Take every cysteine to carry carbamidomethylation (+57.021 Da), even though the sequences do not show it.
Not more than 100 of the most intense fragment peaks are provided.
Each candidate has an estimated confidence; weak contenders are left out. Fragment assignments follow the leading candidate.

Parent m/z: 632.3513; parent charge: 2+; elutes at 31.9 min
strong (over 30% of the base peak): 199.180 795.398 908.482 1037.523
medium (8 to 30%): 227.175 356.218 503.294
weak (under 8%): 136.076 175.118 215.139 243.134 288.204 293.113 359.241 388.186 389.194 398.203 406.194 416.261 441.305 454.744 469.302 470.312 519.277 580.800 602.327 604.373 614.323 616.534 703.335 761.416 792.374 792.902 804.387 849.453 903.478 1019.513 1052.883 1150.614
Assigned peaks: y9 (1037.523), y7 (795.398), a2 (199.180), y8 (908.482), b2 (227.175), b3 (356.218), y5 (503.294), y4 (416.261), b4 (469.302), internal IE (243.134), y9-H2O (1019.513), y10 (1150.614), internal IE-CO (215.139), immonium Y (136.076), y1 (175.118), y7++ (398.203), internal ELY (406.194), internal ELY-H2O (388.186), y6-H2O (614.323), a4 (441.305), y2 (288.204), internal YE (293.113), y8++ (454.744), y3 (359.241), y7-H2O++ (389.194)
Ranked matches: {"LIELYESGAIR": "99%"}
Modifications: none | Elemental formula: C57H94N14O18 | Monoisotopic mass: 1262.6871 Da | Mass error: +0.8 ppm | Share of listed intensity explained: 94% | Cleavages seen: 9 of 10 | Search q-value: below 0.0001 | Organism: Ferrimicrobium acidiphilum | Precursor neutral mass: 1262.688 Da

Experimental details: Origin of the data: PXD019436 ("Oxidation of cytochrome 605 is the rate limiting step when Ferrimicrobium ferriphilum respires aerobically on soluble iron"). The sample was obtained from Ferrimicrobium acidiphilum DSM 19497. Conditions of this sample: strain: DSM 19497; material: cells. The proteins had been digested by trypsin. Instrument = Orbitrap Fusion; fragmentation = HCD.